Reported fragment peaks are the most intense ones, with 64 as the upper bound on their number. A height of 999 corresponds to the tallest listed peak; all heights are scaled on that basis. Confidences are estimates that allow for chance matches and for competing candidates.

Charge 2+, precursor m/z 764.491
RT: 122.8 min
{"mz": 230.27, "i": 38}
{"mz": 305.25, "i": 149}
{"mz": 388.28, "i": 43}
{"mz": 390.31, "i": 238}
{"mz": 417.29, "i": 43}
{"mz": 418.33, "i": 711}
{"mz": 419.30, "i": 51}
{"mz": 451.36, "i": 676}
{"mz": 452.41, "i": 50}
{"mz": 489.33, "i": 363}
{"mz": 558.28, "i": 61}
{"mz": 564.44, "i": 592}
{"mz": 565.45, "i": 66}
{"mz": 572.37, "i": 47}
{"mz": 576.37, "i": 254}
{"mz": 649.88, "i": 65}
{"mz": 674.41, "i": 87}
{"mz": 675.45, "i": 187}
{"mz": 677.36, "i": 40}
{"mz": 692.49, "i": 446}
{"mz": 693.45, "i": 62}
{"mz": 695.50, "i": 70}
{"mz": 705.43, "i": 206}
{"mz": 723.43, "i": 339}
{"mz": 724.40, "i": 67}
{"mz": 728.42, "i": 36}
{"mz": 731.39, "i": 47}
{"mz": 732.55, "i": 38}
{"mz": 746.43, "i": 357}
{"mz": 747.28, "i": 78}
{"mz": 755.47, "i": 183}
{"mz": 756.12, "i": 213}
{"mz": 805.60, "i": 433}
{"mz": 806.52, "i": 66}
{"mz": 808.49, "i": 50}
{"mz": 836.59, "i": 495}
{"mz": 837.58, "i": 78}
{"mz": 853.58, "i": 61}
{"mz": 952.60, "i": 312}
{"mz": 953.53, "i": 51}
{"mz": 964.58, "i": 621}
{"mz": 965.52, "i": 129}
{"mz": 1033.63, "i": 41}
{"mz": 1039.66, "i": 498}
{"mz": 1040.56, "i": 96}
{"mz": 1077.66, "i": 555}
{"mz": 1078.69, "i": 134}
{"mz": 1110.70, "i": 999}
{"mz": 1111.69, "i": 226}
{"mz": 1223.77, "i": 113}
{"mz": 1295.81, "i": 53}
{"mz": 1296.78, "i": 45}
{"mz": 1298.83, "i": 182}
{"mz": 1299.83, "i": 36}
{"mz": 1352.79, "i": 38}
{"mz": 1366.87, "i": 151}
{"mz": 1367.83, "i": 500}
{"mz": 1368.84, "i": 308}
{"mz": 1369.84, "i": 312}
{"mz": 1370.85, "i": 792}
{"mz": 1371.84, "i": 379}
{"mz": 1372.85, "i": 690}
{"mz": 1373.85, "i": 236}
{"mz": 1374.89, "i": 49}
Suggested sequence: (+304.21)-IASFLQLK(+304.21)
Confidence in the match: confident
Modifications: a TMTpro tag on the N-terminus and a TMTpro tag on K8; Molecular formula: C60[13C]14H124N12[15N]4O17; Calculated mass: 1526.9681 Da; Intensity explained: 65%; Cleavages seen: 7 of 7; Protein match: Probable helicase with zinc finger domain (HELZ, P42694); Residues: 64-71; Species: Homo sapiens; Order not shown by the fragments: none
Peak identities: 451.36 = y1, 564.44 = y2, 692.49 = y3, 805.60 = y4, 952.60 = y5, 1039.66 = y6, 1110.70 = y7, 418.33 = b1, 489.33 = b2, 576.37 = b3, 723.43 = b4, 836.59 = b5, 964.58 = b6, 1077.66 = b7, 674.41 = y3-18, 675.45 = y3-17, 558.28 = b3-18, 705.43 = b4-18, 390.31 = a1, 695.50 = a4, 808.49 = a5, 755.47 = precursor-18^2, 419.30 = b1 isotope, 452.41 = y1 isotope, 565.45 = y2 isotope, 693.45 = y3 isotope, 724.40 = b4 isotope, 806.52 = y4 isotope, 837.58 = b5 isotope, 953.53 = y5 isotope, 965.52 = b6 isotope, 1040.56 = y6 isotope, 1078.69 = b7 isotope, 1111.69 = y7 isotope

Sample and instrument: This one is from Homo sapiens. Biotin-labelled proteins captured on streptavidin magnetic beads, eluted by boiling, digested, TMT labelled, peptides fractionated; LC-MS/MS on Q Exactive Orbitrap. Sample conditions: strain: HEK293; material: streptavidin pulldown of cell lysate; extract: biotinylated proteins (BASU proximity labelling, streptavidin enrichment); mixed conditions: ZIKV sfRNA-BoxB or control RNA motif, Zika virus or mock infection. The proteins underwent trypsin digestion. Instrument: Q Exactive HF (fragmentation by CID). Expect fragment mass errors of up to 0.5 m/z.